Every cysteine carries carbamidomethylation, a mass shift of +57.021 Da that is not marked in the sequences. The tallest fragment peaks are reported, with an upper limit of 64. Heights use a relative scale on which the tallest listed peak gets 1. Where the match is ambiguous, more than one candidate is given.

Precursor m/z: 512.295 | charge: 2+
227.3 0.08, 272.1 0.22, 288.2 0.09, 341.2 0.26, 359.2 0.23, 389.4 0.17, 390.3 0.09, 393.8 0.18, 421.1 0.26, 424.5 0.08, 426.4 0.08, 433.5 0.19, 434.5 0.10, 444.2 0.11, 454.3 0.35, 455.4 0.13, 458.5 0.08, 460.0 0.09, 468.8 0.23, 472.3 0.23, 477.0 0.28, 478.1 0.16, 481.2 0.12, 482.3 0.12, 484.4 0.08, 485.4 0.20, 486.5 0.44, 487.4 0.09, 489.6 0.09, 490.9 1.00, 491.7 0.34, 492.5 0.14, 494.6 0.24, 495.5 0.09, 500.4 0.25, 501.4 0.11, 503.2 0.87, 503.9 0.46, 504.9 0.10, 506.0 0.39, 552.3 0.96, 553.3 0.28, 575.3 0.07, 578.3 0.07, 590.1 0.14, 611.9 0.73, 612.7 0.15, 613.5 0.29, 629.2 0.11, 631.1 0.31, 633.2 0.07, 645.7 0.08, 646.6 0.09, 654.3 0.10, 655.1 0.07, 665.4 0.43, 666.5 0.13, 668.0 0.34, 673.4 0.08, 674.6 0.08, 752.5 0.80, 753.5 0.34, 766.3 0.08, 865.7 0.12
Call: TGLSIYTLR
Match probability: 99%
Modified residues: none | Molecular formula: C46H78N12O14 | Calculated monoisotopic mass: 1022.5760 Da | Intensity explained: 38% | Bond coverage: 6 of 8 | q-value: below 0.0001 | Neutral mass: 1022.575 Da | Residues whose order the peaks leave open: T1-G2, L8-R9
Matched peaks: 288.2 y2, 389.4 y3, 552.3 y4, 665.4 y5, 752.5 y6, 433.5 y7++, 272.1 b3, 359.2 b4, 472.3 b5, 341.2 b4-H2O, 454.3 b5-H2O, 503.2 precursor-H2O++, 455.4 b5-H2O M+1, 553.3 y4 M+1, 666.5 y5 M+1, 753.5 y6 M+1

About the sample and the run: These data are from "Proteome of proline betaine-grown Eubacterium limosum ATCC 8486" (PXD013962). The origin of the sample is Eubacterium limosum. Sample conditions: strain: ATCC 8486; material: cells; medium: defined medium with 50 mM proline betaine; treatment: growth substrate proline betaine. Peptides were generated by digestion with trypsin. Data were collected on Orbitrap Fusion. Fragment m/z values are accurate only to about 0.5.